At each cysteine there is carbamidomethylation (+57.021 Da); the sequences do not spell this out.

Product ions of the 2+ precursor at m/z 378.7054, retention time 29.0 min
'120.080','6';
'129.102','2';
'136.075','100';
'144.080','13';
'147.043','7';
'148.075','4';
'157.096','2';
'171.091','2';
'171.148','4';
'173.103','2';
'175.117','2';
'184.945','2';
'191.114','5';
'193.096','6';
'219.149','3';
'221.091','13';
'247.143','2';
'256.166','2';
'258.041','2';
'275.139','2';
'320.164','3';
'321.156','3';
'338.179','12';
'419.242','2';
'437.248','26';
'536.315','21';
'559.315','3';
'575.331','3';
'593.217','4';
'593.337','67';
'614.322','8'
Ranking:
  YGGKFGK (55%)
  something unlisted (45%)
Matched peaks: 120.080 [imm F], 129.102 [y1-H2O], 136.075 [imm Y], 193.096 [a2], 221.091 [b2], 536.315 [y5], 593.337 [y6]

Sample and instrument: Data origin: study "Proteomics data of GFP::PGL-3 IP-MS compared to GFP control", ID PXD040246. The sample is from Caenorhabditis elegans. Recorded for this sample: material: embryos; treatment: heat stress (26 °C); extract: GFP-Trap immunoprecipitation. Cleaved with trypsin. Instrument used: Orbitrap Exploris 480. Fragmentation used: HCD.